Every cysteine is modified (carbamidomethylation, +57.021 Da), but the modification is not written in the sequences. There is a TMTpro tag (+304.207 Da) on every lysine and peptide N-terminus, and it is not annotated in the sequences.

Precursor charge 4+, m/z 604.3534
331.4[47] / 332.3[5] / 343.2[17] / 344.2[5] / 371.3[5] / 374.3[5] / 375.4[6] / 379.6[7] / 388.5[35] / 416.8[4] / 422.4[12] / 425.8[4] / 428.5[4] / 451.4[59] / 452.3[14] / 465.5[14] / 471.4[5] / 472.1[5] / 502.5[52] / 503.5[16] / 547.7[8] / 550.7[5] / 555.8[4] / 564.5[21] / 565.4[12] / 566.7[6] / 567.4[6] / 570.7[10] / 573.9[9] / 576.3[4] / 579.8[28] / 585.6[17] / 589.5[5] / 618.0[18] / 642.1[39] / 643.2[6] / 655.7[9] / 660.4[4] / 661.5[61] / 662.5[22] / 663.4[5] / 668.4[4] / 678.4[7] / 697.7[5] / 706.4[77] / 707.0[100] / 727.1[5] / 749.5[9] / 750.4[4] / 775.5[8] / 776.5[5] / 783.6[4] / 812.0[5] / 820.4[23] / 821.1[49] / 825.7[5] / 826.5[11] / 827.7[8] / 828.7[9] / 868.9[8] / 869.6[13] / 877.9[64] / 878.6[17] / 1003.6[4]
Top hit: MEIATKEPMNPIK
Probability: 0.99
Could also be: none
Chemical formula: C89[13C]21H187N19[15N]6O29S2; Calculated monoisotopic mass: 2413.3895 Da; Intensity explained: 55%; Cleavages seen: 8 of 12; Organism: Homo sapiens; Neutral mass: 2413.384 Da
Identified fragments:
451.4 → y1
564.5 → y2
661.5 → y3
331.4 → y3++
775.5 → y4
388.5 → y4++
1003.6 → y6
502.5 → y6++
579.8 → y10+++
678.4 → b3
749.5 → b4
642.1 → b6++
706.4 → b7++
820.4 → b9++
877.9 → b10++
452.3 → y1 isotope
662.5 → y3 isotope
750.4 → b4 isotope
776.5 → y4 isotope

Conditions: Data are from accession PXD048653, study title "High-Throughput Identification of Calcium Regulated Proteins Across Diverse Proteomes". Derived from Homo sapiens. The protein sample was treated with trypsin for digestion. Fragment spectra were generated by CID and measured on Orbitrap Eclipse. Fragment m/z values are accurate only to about 0.5.